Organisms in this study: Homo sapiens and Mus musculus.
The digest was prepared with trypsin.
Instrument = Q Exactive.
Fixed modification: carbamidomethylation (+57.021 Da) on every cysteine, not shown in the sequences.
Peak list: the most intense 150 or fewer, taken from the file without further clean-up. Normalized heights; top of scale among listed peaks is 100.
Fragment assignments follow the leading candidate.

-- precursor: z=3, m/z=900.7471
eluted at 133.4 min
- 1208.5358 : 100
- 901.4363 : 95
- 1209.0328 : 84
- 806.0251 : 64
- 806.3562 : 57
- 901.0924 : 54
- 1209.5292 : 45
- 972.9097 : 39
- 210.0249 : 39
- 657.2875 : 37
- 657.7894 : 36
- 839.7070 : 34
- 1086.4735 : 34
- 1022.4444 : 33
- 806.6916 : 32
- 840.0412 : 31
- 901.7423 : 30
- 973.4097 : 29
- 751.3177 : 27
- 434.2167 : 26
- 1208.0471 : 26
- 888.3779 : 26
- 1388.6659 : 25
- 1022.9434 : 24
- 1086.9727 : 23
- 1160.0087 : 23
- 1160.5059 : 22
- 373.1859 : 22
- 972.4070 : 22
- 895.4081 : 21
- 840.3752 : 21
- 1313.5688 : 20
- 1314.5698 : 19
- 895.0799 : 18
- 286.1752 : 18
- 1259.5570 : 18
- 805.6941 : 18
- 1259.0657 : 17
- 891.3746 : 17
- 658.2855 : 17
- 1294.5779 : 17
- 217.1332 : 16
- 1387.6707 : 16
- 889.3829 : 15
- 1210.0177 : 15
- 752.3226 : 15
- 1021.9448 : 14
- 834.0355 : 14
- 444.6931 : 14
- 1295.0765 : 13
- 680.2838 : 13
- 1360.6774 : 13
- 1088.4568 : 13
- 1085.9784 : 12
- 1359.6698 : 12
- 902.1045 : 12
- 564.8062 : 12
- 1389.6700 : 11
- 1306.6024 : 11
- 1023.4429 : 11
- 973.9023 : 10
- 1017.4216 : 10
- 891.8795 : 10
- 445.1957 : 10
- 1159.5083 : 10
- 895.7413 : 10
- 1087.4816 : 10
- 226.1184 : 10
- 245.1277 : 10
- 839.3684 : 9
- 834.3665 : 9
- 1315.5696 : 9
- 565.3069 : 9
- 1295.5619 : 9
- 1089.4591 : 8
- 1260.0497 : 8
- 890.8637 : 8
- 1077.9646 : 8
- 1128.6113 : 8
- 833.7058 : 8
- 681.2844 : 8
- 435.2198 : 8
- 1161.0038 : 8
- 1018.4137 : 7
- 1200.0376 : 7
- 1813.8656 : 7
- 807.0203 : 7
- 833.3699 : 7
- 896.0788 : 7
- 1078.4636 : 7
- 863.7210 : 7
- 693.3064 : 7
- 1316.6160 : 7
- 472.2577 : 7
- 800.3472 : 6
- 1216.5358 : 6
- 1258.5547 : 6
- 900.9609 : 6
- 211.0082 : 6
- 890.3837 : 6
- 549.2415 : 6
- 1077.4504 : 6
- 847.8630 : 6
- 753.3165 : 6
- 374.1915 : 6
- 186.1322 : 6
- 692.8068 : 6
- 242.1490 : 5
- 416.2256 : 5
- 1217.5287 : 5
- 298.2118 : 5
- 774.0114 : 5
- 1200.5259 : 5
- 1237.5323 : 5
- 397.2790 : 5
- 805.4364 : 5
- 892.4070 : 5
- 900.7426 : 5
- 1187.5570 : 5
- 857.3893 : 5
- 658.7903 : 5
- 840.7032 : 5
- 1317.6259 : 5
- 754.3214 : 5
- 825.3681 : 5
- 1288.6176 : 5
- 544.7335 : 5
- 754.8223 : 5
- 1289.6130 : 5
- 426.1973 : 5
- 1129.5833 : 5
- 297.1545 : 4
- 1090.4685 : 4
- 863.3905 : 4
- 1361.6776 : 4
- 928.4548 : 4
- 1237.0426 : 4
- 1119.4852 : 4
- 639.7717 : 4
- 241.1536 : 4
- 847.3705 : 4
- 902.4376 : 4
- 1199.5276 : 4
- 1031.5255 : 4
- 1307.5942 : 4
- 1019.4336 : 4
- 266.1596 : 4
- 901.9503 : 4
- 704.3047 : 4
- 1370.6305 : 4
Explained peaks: none made
Candidate: unidentified
Precursor neutral mass: 2699.219 Da